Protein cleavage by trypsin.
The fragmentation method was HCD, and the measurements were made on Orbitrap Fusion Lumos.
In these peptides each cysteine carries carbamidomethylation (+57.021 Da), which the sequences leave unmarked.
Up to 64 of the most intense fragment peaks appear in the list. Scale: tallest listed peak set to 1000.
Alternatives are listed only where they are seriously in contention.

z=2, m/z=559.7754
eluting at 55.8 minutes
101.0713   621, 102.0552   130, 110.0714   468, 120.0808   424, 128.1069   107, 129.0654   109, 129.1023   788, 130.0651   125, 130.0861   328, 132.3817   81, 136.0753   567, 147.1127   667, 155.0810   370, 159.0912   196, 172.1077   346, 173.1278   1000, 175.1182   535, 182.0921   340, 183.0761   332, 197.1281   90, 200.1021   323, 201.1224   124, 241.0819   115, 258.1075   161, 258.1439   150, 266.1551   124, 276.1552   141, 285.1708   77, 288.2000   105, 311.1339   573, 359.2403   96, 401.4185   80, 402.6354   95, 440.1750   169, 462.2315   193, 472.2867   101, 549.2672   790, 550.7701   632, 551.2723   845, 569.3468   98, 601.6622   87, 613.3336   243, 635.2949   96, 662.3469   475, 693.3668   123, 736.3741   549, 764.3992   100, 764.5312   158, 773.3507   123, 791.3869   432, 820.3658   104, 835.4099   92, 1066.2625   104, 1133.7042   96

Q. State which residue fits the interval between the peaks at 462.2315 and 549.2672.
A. The gap amounts to 87.0357; the matching residue is serine (S) at residue mass 87.0320.

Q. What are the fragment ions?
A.
* 147.1127 = y1
* 276.1552 = y2
* 462.2315 = y3
* 549.2672 = y4
* 662.3469 = y5
* 791.3869 = y6
* 200.1021 = b2
* 129.1023 = y1-H2O
* 130.0861 = y1-NH3
* 258.1439 = y2-H2O
* 182.0921 = b2-H2O
* 183.0761 = b2-NH3
* 311.1339 = b3-NH3
* 440.1750 = b4-NH3
* 101.0713 = a1
* 172.1077 = a2
* 550.7701 = p-H2O^2
* 551.2723 = p-NH3^2
* 173.1278 = LS-CO internal
* 201.1224 = LS internal
* 258.1075 = QE internal
* 102.0552 = E immonium
* 159.0912 = W immonium

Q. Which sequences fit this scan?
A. QAQELSWEK
Probability: 0.99
Lower-ranked matches: none

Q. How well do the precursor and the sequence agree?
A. The m/z calculates to 559.7775, so the error is -3.7 ppm.

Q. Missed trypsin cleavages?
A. None were missed.

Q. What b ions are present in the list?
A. b2.

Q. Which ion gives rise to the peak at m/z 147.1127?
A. m/z 147.1127, ion y1, the last residue (K), charge 1+.